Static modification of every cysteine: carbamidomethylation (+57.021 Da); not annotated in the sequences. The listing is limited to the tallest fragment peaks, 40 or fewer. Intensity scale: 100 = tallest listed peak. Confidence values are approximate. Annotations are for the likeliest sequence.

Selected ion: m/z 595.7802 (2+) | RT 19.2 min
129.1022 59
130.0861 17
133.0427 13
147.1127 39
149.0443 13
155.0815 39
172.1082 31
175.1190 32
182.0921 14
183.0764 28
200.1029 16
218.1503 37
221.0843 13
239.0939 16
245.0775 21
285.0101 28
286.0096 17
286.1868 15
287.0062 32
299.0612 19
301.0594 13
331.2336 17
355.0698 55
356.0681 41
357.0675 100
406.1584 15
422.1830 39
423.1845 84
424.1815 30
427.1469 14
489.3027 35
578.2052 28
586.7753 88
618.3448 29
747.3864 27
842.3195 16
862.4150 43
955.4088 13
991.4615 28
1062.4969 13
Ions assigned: 129.1022 y1-H2O | 130.0861 y1-NH3 | 147.1127 y1 | 172.1082 a2 | 182.0921 b2-H2O | 183.0764 b2-NH3 | 200.1029 b2 | 218.1503 y2 | 245.0775 int ED | 331.2336 y3 | 427.1469 b4-NH3 | 489.3027 y5 | 586.7753 parent-H2O(2+) | 618.3448 y6 | 747.3864 y7 | 842.3195 b8-H2O | 862.4150 y8 | 955.4088 b9-H2O | 991.4615 y9 | 1062.4969 y10
Leading candidate: QAEDEEGTLAK
P(correct): 99%
Modified residues: none
Chemical formula: C48H79N13O22
Explained intensity: 48%
Protein match: Apolipoprotein C-II (A0A8C4D9U4)
Location: 40-50
Taxon: Dicentrarchus labrax
Residues whose order the peaks leave open: G7-T8

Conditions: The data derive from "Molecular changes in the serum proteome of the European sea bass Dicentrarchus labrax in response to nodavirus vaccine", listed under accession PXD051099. The sample analysed here came from Dicentrarchus labrax. The sample: material: blood serum. The peptides result from digestion with trypsin. MS/MS acquired on Orbitrap Exploris 480.